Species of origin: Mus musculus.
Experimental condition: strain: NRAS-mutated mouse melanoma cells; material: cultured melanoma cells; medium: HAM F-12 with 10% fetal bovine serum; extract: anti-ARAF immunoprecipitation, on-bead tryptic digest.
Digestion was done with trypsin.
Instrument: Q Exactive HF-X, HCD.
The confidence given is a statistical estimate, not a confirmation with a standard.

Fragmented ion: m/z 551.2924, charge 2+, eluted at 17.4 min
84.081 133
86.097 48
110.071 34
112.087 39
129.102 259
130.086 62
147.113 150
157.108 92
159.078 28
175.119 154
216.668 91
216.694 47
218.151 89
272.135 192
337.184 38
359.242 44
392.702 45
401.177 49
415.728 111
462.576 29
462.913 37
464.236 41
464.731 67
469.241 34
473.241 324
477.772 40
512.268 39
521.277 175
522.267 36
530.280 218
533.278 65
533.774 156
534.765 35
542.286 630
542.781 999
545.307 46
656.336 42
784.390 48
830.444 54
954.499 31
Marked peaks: 86.097 = imm L/I, 112.087 = imm R-NH3, 157.108 = y1-H2O+, 175.119 = y1+, 272.135 = b2+, 359.242 = y3+, 401.177 = b3+, 415.728 = y7++, 464.236 = b8++, 464.731 = y8-NH3++, 473.241 = y8++, 542.286 = precursor-H2O++, 542.781 = precursor-NH3++, 545.307 = y5+, 830.444 = y7+
Shortlist:
#1 RDERGELAR, 99%
PTMs: none; Mass error: +1.4 ppm; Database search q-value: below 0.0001; Protein: E3 ubiquitin-protein ligase RBBP6 (Rbbp6, P97868); Species: Mus musculus; Precursor neutral mass: 1100.570 Da